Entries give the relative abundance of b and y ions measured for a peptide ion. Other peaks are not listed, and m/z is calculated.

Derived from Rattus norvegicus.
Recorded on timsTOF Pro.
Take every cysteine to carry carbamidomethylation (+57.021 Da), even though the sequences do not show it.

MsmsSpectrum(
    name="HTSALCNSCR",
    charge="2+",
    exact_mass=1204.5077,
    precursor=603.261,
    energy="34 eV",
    mz=np.array([967.408,1068.456,239.114,880.376,696.255,809.339,510.267,397.183,536.225,784.341,335.150,670.298,422.182,871.373,326.146,1031.403]),
    ab=np.array([100.0,61.1,40.8,27.4,24.5,24.4,23.4,17.5,16.0,10.1,8.2,7.8,7.3,4.7,3.3,2.0]),
    annotation=["y8","y9","b2","y7","y5","y6","b5","b4","y4","b7","y2","b6","y3","b8","b3","b9"]
)

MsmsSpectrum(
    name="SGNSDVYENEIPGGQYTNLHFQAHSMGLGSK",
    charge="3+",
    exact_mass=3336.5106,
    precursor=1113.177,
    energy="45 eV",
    mz=np.array([1389.651,1243.598,1095.422,592.312,1016.987,1122.055,1439.185,1162.567,723.294,1208.507,1065.513,852.337,966.380,461.163,560.231,1186.576]),
    ab=np.array([100.0,86.9,71.0,65.4,63.6,58.0,58.0,54.2,50.5,50.5,48.6,45.8,39.3,30.8,23.4,8.4]),
    annotation=["y25^2","y23^2","b10","y6","y19^2","y21^2","y26^2","y11","b7","b11","y20^2","b8","b9","b5","b6","y22^2"]
)

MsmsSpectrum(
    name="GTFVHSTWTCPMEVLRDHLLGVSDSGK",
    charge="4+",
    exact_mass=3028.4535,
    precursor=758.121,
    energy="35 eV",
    mz=np.array([1077.996,649.315,1017.479,916.431,542.272,730.352,926.983,291.166,1177.510]),
    ab=np.array([100.0,98.1,59.8,53.3,43.0,34.6,34.6,33.6,29.9]),
    annotation=["b18^2","y7","b9","b8","b5","b7","y17^2","y3","b10"]
)

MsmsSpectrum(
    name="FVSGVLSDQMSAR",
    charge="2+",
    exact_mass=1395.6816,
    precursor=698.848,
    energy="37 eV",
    mz=np.array([794.346,907.430,490.266,592.287,1006.499,690.382,391.198,1150.552,707.314,334.176,1063.520,247.144,1151.540,933.468,1064.508]),
    ab=np.array([100.0,58.4,48.7,42.0,41.0,40.5,39.0,39.0,33.8,31.3,30.2,25.1,21.5,21.0,16.9]),
    annotation=["y7","y8","b5","y5","y9","b7","b4","y11","y6","b3","y10","b2","b11","b9","b10"]
)

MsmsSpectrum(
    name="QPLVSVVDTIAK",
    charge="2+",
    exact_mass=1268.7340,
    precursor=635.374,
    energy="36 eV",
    mz=np.array([832.477,547.309,931.546,339.203,646.377,218.150,432.282,745.445,1044.630,331.234,939.515,838.467]),
    ab=np.array([100.0,52.0,46.0,45.0,44.0,39.5,37.5,32.0,26.0,24.5,17.0,6.5]),
    annotation=["y8","y5","y9","b3","y6","y2","y4","y7","y10","y3","b9","b8"]
)

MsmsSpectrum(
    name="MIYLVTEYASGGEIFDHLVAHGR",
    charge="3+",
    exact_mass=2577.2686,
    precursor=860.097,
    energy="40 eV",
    mz=np.array([747.876,783.395,582.817,704.360,539.305,521.279,864.926,647.339,979.971,408.195,1029.506,1167.579,1164.627]),
    ab=np.array([100.0,98.1,97.3,76.1,72.5,67.9,66.1,64.2,63.3,60.5,55.0,44.0,41.3]),
    annotation=["y14^2","y15^2","y10^2","y13^2","y5","b4","y16^2","y11^2","y18^2","b3","y19^2","y21^2","y10"]
)

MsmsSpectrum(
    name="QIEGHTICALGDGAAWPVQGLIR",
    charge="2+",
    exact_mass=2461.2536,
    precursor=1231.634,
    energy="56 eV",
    mz=np.array([782.488,586.367,1039.605,666.321,968.568,458.309,1180.578,1167.663,1010.472]),
    ab=np.array([100.0,86.9,85.3,80.3,72.1,60.6,54.1,34.4,18.0]),
    annotation=["y7","y5","y9","b6","y8","y4","b11","y11","b9"]
)

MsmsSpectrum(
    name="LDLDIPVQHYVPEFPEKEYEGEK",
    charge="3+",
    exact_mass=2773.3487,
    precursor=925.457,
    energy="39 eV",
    mz=np.array([570.313,457.229,597.811,628.296,741.343,554.761,882.420,516.280,940.939,1103.029,833.927,1331.140,333.177,1031.552,1384.627,766.435,1221.597,1004.968,872.409,754.325,1314.629,1159.571,1293.684,1108.516,1217.084,1054.502,1273.626,1519.779,1580.748,229.118,894.493,1666.848]),
    ab=np.array([100.0,88.6,77.8,69.6,60.7,60.1,46.8,43.0,41.8,41.1,39.9,39.2,38.0,37.4,37.4,36.1,35.4,34.2,31.6,31.0,31.0,29.7,29.7,28.5,27.9,27.2,24.7,20.9,20.9,7.6,5.7,5.7]),
    annotation=["b5","b4","b10^2","y10^2","y12^2","y9^2","y7","b9^2","y15^2","y18^2","b14^2","y22^2","y3","b9","y11","b7","b20^2","y16^2","y14^2","y6","b22^2","y19^2","b11","y9","y20^2","y17^2","y21^2","b13","y13","b2","b8","b14"]
)

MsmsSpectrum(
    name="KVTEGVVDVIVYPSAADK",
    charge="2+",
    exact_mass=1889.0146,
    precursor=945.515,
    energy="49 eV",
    mz=np.array([588.299,614.351,458.261,404.214,1139.667,329.218,850.430,751.362,1062.583,1276.678,262.140,713.419,828.446,1040.599,1177.610,927.515,1302.730,963.515]),
    ab=np.array([100.0,54.0,45.5,43.0,42.4,41.8,38.8,38.2,36.4,36.4,33.3,30.9,26.7,25.5,23.6,17.6,13.9,11.5]),
    annotation=["y6","b6","b4","y4","b11","b3","y8","y7","y10","y12","y2","b7","b8","b10","y11","b9","b12","y9"]
)

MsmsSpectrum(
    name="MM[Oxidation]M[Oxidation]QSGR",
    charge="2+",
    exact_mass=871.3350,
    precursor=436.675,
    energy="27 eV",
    mz=np.array([279.083,319.172,447.231,641.209,594.266,426.119,741.302]),
    ab=np.array([100.0,91.4,66.2,58.3,56.7,45.7,41.7]),
    annotation=["b2","y3","y4","b5","y5","b3","y6"]
)

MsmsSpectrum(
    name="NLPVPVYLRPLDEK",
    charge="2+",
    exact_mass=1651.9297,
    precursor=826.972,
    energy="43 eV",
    mz=np.array([276.155,620.377,325.187,1033.568,424.255,870.504,601.319,1132.636,504.266,783.440,1425.810,1229.689]),
    ab=np.array([100.0,84.4,76.0,67.7,63.5,62.5,47.9,47.9,44.8,34.4,28.1,20.8]),
    annotation=["y2","b6","b3","y8","b4","y7","y5","y9","y4","b7","y12","y10"]
)

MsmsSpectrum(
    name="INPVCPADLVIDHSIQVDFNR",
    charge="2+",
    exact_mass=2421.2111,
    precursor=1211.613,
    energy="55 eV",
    mz=np.array([584.286,436.230,325.187,289.162,228.134,1343.670,778.384,867.403]),
    ab=np.array([100.0,96.7,85.9,83.7,63.0,58.7,47.8,46.7]),
    annotation=["b5","y3","b3","y2","b2","y11","y6","b8"]
)